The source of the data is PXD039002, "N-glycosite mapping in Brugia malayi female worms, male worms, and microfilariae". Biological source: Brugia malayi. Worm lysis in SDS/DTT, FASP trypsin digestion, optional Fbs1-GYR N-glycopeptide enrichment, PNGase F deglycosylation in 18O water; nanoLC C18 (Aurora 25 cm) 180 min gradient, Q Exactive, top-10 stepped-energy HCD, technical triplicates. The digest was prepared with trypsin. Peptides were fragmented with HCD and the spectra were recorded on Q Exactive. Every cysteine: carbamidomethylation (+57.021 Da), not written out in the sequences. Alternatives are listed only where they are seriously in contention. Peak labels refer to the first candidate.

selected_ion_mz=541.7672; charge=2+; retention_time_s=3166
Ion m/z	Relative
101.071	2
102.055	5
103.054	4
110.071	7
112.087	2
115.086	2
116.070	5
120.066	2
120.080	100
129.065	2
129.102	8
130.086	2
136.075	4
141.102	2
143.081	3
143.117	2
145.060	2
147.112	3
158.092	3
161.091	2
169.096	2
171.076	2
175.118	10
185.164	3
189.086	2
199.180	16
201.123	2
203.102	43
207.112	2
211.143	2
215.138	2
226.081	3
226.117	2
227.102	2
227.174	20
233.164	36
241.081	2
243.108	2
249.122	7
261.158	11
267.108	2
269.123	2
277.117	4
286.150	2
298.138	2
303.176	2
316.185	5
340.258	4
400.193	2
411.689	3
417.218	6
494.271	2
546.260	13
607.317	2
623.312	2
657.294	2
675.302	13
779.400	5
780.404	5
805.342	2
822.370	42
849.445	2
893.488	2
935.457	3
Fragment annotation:
101.071: immonium Q
102.055: immonium E
112.087: immonium R-NH3
120.080: immonium F
158.092: y(1)-NH3
175.118: y(1)
233.164: a(2)
243.108: internal-NQ
249.122: internal-FE-CO
261.158: b(2)
277.117: internal-FE
286.150: y(2)-NH3
303.176: y(2)
400.193: y(3)-NH3
411.689: y(6)++
417.218: y(3)
546.260: y(4)
657.294: y(5)-H2O
675.302: y(5)
805.342: y(6)-NH3
822.370: y(6)
935.457: y(7)
Peptide call: FLFEENQR (0.99)
Molecular formula: C49H71N13O15; Calculated monoisotopic mass: 1081.5193 Da; Precursor mass error: +0.5 ppm; Share of listed intensity explained: 59%; Backbone bonds with an ion: 7 of 7; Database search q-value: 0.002; Observed mass: 1081.520 Da